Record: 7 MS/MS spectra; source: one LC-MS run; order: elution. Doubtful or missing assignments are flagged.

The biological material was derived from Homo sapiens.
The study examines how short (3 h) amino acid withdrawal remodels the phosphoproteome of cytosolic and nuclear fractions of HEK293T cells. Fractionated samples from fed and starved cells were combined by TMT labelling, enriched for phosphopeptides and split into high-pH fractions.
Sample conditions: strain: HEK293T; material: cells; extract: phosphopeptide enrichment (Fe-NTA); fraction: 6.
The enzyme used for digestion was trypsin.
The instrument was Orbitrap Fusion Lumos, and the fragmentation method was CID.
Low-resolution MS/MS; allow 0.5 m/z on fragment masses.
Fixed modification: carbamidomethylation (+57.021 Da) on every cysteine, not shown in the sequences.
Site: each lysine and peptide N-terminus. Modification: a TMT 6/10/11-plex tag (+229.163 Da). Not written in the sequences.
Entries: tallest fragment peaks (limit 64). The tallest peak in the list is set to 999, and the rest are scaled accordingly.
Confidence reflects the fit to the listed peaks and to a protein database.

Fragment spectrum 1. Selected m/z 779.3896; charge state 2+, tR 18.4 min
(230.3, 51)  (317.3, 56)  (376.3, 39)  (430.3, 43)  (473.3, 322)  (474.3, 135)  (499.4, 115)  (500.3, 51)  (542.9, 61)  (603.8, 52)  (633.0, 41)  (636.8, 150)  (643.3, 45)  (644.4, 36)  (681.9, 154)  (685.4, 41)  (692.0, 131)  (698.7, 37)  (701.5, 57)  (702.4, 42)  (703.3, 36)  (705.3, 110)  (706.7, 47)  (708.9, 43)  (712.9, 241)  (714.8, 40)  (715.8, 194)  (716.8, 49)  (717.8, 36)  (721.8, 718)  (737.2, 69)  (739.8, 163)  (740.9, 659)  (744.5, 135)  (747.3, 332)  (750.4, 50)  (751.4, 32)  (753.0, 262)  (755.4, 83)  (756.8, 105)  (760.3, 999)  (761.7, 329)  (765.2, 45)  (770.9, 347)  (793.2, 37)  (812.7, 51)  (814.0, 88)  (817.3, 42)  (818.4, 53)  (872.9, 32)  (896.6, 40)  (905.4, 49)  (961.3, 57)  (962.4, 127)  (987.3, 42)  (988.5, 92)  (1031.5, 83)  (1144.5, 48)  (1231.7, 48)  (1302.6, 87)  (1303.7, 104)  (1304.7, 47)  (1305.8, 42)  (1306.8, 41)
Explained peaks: 376.3 is y1 +K, 473.3 is y2 +P, 817.3 is y5 +SPC, 317.3 is b1 +S, 430.3 is b2 +L, 499.4 is b3-98, 643.3 is b5-98, 987.3 is b8-98, 474.3 is y2 isotope, 500.3 is b3-98 isotope
Peptide: SLS(+79.97)GSSPCPK, 0.65 / SLSGS(+79.97)SPCPK, 0.25 / SLSGSS(+79.97)PCPK, 0.10

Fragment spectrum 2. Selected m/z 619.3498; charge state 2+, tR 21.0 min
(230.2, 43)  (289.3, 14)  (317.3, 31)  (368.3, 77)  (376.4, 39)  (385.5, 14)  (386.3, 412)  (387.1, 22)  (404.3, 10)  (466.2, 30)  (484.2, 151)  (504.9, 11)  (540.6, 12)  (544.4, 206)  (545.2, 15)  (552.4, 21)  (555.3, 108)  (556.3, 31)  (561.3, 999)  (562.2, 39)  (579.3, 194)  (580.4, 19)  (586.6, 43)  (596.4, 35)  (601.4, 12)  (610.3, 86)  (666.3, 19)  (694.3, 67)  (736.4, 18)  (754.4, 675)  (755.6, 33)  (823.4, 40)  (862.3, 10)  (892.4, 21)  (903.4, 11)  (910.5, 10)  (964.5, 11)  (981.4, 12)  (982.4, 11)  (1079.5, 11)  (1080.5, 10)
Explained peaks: 376.4 is y1 +K, 544.4 is y3 +PA, 754.4 is y5 +PL, 317.3 is b1 +S, 484.2 is b2 +S(+79.97), 694.3 is b4 +PL, 823.4 is y6-98, 386.3 is b2-98, 466.2 is b2-18, 596.4 is b4-98, 610.3 is p-18^2+, 387.1 is b2-98 isotope, 545.2 is y3 isotope, 755.6 is y5 isotope
Peptide: SS(+79.97)PLPAK, 0.85

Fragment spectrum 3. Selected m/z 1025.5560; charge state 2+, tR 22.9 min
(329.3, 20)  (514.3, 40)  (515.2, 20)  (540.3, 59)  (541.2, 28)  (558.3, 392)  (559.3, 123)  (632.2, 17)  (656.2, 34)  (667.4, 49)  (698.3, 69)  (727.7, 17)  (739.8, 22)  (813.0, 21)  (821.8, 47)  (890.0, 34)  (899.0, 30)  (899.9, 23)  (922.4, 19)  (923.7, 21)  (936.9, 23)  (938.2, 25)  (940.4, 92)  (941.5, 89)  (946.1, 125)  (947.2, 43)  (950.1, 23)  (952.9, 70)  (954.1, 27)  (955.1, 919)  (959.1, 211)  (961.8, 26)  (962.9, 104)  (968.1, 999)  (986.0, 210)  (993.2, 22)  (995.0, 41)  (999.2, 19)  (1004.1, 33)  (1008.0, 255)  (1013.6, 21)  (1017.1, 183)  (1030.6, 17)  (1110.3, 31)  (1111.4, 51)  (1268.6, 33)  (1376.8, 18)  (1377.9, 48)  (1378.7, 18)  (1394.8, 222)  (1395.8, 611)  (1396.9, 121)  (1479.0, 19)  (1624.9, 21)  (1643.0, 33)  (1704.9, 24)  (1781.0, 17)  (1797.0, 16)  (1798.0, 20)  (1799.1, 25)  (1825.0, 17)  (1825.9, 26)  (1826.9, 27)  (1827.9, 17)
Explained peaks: 329.3 is y3 +PGR, 940.4 is y9, 1394.8 is y11 +PK, 698.3 is y11^2+, 656.2 is b4, 1376.8 is y11-18, 1377.9 is y11-17, 558.3 is b4-98, 1704.9 is b12-17, 559.3 is b4-98 isotope, 1378.7 is y11-17 isotope
Peptide: SGTT(+79.97)PKPVINSTPGR, 0.70 / S(+79.97)GTTPKPVINSTPGR, 0.10

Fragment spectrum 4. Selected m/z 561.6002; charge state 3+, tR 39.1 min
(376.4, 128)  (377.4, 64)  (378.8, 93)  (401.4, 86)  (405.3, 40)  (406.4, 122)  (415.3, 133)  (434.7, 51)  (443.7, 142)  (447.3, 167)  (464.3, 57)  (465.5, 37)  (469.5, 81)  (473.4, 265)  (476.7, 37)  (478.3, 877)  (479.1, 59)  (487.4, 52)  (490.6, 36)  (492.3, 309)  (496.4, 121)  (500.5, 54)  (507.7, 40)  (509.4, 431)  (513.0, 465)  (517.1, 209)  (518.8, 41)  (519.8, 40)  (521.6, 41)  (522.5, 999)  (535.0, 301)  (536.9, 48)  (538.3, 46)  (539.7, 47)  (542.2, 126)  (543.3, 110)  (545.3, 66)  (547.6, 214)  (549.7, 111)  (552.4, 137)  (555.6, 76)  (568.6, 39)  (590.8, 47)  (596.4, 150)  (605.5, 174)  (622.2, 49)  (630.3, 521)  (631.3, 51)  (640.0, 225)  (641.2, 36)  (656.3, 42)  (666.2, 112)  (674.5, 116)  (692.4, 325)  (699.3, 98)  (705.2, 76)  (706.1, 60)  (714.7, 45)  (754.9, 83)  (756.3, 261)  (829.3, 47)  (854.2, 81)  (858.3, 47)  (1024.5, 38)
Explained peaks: 405.3 is y3 +MVR, 630.3 is y5 +PQ, 496.4 is y8^2+ +HGS(+79.97), 539.7 is y9^2+ +S, 596.4 is y10^2+ +L, 492.3 is b2 +FD, 605.5 is b3 +L, 692.4 is b4 +S, 829.3 is b5 +H, 415.3 is b5^2+, 443.7 is b6^2+ +G, 640.0 is b9^2+ +S(+79.97)PQ, 754.9 is b11^2+ +MV, 699.3 is y6-98, 756.3 is y7-98, 378.8 is y7-98^2+, 447.3 is y8-98^2+, 674.5 is b4-18, 478.3 is b7-98^2+, 590.8 is b9-98^2+, 656.3 is b10-98^2+, 464.3 is a2, 631.3 is y5 isotope
Peptide: FDLSHGS(+79.97)PQMVR, 0.99

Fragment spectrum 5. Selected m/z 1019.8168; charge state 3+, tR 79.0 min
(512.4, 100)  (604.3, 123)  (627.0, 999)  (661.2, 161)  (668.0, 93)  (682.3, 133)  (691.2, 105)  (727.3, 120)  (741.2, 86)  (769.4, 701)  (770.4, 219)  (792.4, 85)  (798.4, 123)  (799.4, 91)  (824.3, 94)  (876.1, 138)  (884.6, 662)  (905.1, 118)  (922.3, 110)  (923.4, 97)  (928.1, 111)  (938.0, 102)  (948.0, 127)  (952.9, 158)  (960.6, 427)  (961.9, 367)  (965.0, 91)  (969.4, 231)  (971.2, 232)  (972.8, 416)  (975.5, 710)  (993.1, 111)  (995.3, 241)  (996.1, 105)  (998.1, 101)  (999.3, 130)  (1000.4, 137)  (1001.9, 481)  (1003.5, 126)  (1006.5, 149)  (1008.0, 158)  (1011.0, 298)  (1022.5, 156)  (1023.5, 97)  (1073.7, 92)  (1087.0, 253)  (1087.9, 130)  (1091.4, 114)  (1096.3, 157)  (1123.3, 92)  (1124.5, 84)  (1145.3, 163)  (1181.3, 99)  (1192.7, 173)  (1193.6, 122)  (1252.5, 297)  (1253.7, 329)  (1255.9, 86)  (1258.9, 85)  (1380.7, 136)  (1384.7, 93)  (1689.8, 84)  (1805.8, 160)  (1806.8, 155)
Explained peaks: 512.4 is y4, 727.3 is y6 +SQ, 798.4 is y7 +A, 1252.5 is y11, 627.0 is y11^2+, 792.4 is y14^2+ +SDE, 884.6 is y16^2+ +PS, 1145.3 is y21^2+, 769.4 is b5, 1022.5 is b8 +PGV, 1805.8 is b15, 1000.4 is b17^2+ +PP, 969.4 is y18-98^2+, 1096.3 is y20^2+ or y21-98^2+, 1192.7 is b10-98 or y22-18^2+, 770.4 is b5 isotope, 1023.5 is b8 isotope, 1806.8 is b15 isotope
Peptide: DLPTIPGVTS(+79.97)PSSDEPPMEASQSHLR, 0.65 / DLPTIPGVT(+79.97)SPSSDEPPMEASQSHLR, 0.15 / DLPTIPGVTSPS(+79.97)SDEPPMEASQSHLR, 0.05

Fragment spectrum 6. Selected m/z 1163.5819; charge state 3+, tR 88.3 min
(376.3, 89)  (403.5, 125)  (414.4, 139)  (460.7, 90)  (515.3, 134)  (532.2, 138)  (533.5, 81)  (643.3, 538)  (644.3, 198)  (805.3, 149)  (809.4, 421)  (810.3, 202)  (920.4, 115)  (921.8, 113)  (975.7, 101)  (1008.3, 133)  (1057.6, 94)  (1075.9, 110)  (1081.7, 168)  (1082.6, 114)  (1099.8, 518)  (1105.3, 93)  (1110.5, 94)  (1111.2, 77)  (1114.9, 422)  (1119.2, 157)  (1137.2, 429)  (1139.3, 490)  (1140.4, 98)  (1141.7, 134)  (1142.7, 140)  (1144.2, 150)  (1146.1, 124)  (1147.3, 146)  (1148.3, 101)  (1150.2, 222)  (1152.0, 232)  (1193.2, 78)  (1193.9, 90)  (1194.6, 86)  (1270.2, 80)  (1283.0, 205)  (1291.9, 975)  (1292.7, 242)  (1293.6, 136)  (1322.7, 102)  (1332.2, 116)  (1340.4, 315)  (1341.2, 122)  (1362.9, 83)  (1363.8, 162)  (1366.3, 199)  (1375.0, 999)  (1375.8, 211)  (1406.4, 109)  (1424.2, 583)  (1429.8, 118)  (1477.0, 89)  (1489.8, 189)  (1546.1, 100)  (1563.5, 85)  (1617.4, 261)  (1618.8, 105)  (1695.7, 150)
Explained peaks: 376.3 is y1 +K, 532.2 is y2 +R, 805.3 is y5 +SAD, 403.5 is y5^2+, 1099.8 is y17^2+, 414.4 is b2 +AL, 515.3 is b3 +T, 1110.5 is b9, 1291.9 is b10 +T(+79.97), 1193.9 is b10-98, 643.3 is y14^3+ or b4, 920.4 is b16-98^2+ or y6, 1283.0 is y20^2+ or y21-98^2+, 1375.0 is y22^2+ or y23-98^2+
Peptide: ALTQPSPVST(+79.97)PSSVQFFLQEDDSADRK, 0.35 / ALTQPS(+79.97)PVSTPSSVQFFLQEDDSADRK, 0.20 / ALTQPSPVSTPS(+79.97)SVQFFLQEDDSADRK, 0.15 / ALTQPSPVSTPSS(+79.97)VQFFLQEDDSADRK, 0.15

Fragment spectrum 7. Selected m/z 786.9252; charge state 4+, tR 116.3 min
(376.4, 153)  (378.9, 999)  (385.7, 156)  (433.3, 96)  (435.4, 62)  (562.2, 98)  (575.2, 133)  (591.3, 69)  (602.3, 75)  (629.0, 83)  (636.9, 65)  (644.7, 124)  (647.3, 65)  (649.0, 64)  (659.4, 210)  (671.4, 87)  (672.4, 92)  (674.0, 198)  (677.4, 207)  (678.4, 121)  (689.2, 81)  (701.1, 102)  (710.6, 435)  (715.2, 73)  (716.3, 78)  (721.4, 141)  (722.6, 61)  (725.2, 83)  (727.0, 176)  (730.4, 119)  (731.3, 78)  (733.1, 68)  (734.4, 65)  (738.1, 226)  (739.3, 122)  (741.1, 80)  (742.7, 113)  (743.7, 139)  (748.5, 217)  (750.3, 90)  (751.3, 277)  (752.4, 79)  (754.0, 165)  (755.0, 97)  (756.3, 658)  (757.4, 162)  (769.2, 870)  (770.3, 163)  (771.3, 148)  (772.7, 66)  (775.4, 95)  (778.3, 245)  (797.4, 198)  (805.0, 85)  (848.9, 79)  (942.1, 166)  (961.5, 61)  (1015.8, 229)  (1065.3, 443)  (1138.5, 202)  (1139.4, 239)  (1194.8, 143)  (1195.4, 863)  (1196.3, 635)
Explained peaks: 376.4 is y1 +K, 433.3 is y2 +G, 562.2 is y3 +E, 659.4 is y4 +P, 756.3 is y5 +P, 378.9 is y5^2+, 435.4 is y6^2+ +I, 942.1 is b12^2+, 1065.3 is b14^2+ +FV, 1138.5 is b15^2+ +F, 1194.8 is b17-98^2+, 1195.4 is b16^2+ or y16^2+, 757.4 is y5 isotope
Peptide: GEILLEEEKS(+79.97)TDFVFIPPEGK, 0.60 / GEILLEEEKST(+79.97)DFVFIPPEGK, 0.35